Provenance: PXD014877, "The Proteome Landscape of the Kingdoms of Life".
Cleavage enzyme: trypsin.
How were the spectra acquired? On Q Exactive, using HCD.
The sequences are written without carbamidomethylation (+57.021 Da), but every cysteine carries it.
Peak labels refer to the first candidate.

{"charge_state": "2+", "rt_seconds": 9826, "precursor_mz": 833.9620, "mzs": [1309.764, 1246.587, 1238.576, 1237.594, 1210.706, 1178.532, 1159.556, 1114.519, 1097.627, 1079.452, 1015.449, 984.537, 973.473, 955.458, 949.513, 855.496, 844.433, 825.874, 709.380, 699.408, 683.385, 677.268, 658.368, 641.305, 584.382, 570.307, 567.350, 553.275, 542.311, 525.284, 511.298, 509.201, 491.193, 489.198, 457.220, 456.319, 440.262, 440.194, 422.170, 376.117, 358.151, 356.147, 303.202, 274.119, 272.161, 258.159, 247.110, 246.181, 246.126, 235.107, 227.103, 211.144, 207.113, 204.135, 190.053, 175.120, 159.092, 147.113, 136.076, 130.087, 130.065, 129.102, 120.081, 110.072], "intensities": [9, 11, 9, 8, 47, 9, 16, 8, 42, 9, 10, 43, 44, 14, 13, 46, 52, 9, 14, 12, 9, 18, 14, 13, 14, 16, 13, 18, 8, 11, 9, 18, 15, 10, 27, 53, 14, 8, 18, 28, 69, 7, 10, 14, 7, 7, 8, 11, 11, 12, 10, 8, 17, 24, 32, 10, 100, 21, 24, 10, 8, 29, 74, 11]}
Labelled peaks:
ion	m/z
y1-H2O	129.102
y1-NH3	130.087
y1	147.113
imm. W	159.092
PI internal	211.144
y2	246.181
b3	358.151
b4-NH3	440.194
y4	456.319
b4	457.220
a5	542.311
b5-NH3	553.275
y5-NH3	567.350
b5	570.307
y5	584.382
b6	683.385
y6	699.408
y8	855.496
y9	984.537
y10	1097.627
y11	1210.706
y12	1309.764
Suggested sequence: GNWVLIEGVDQPIVK
Estimated confidence: 99%
Runners-up: none
Mods: none
Elemental formula: C77H123N19O22
Calculated mass: 1665.9090 Da
Mass error: +0.3 ppm
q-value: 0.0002
Measured neutral mass: 1665.909 Da